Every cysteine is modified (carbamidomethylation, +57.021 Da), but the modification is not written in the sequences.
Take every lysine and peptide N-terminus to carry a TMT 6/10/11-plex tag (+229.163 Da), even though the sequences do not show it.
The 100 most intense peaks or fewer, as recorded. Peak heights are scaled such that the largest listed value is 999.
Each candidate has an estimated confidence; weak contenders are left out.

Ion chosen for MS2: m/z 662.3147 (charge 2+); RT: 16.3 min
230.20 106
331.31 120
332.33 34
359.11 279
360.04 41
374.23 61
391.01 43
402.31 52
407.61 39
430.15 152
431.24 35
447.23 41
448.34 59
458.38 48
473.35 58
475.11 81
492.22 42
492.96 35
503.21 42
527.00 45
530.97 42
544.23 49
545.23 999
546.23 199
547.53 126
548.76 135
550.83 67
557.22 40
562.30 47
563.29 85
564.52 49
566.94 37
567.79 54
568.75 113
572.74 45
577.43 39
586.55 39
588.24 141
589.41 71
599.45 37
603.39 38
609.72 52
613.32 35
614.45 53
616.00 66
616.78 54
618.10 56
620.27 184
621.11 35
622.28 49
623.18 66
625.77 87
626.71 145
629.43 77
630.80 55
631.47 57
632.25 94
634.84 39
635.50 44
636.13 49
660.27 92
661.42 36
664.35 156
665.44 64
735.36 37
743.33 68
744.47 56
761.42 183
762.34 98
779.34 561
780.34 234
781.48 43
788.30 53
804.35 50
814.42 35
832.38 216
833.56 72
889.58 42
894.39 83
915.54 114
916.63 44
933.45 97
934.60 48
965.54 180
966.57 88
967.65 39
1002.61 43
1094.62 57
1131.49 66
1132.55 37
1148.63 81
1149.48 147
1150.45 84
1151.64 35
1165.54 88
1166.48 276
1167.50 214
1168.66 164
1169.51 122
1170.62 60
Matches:
1) EADDTATSER, probability 99%
Calculated mass: 1322.6153 Da
Precursor mass error: -0.3 ppm
Explained intensity: 48%
Cleavages seen: 8 of 9
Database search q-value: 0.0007
Labelled peaks:
y4 492.22
y5 +A 563.29
y6 +T 664.35
y7 +D 779.34
y8 +D 894.39
y9 +A 965.54
b1 +E 359.11
b2 +A 430.15
b3 +D 545.23
b4 +D 660.27
b5 +T 761.42
b6 +A 832.38
b7 +T 933.45
b9 +SE 1149.48
y3-NH3 374.23
b5-H2O 743.33
b6-H2O 814.42
b9-H2O 1131.49
a1 331.31
a2 402.31
a4 632.25
a6 804.35
b1 M+1 360.04
b2 M+1 431.24
b4 M+1 661.42
y6 M+1 665.44
y7 M+1 780.34
b6 M+1 833.56
b7 M+1 934.60
y9 M+1 966.57
b9-H2O M+1 1132.55
b9 M+1 1150.45

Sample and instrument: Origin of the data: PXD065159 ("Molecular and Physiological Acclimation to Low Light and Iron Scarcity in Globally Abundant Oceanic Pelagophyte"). This sample is of Pelagomonas calceolata origin. Recorded for this sample: strain: CCMP1756; material: cells; medium: Aquil synthetic seawater; mixed conditions: iron replete, deplete and resupply at high and low light, day and night, plus pooled reference; fraction: 3. Digestion of the proteins employed trypsin. Note that the data were acquired on LTQ Orbitrap Velos with CID fragmentation. Fragment m/z values are accurate only to about 0.5.